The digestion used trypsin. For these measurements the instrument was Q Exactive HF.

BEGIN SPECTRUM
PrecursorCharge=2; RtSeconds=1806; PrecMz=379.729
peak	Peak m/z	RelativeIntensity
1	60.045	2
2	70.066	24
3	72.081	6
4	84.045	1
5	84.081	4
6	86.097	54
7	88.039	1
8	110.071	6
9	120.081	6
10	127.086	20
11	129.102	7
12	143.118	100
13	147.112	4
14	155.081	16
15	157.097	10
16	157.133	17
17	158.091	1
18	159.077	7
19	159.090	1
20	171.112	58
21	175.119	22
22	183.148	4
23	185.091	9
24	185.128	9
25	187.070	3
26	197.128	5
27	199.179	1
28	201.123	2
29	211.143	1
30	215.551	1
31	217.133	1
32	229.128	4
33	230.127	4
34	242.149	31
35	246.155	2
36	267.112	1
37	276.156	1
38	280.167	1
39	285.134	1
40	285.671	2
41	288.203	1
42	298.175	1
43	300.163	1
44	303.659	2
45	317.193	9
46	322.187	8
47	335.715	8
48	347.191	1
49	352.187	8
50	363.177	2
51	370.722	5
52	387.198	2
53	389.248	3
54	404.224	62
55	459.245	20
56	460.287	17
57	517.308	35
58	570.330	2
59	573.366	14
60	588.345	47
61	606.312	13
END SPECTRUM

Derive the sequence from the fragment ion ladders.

Precursor at m/z 379.729 and 2+, hence neutral mass 757.443 Da.

y series, C-terminal residue first, counted from water plus a proton (19.018):
y1 175.119: +156.101 = R
y2 246.155: +71.036 = A
y3 317.193: +71.038 = A
y4 404.224: +87.031 = S
y5 517.308: +113.084 = L/I
y6 588.345: +71.037 = A
Last y ion to MH+: 170.11 = a gap consistent with A + V, or G + L/I

The b series goes from the N-terminus, and its starting value is a proton (1.007):
b2 171.112: +170.105 = a gap consistent with A + V, or G + L/I
b3 242.149: +71.037 = A

That gives (170.105 Da)ALSAAR; these steps do not settle the rest. Read L as L or I.

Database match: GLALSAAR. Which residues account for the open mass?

GL accounts for the 170.105 gap (calc. 170.106).
Peptide mass: 757.445 Da (calculated).

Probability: 99%
Identified fragments:
175.119: y1+ +R
246.155: y2+ +A
317.193: y3+ +A
404.224: y4+ +S
517.308: y5+ +L
588.345: y6+ +A
171.112: b2+ +GL
242.149: b3+ +A
158.091: y1-NH3+
229.128: y2-NH3+
300.163: y3-NH3+
387.198: y4-NH3+
570.330: y6-H2O+
285.671: y6-H2O++
143.118: a2+
370.722: prec-H2O++
157.133: internal LA-CO
159.077: internal SA
185.128: internal LA
201.123: internal LS
60.045: imm. S
86.097: imm. L/I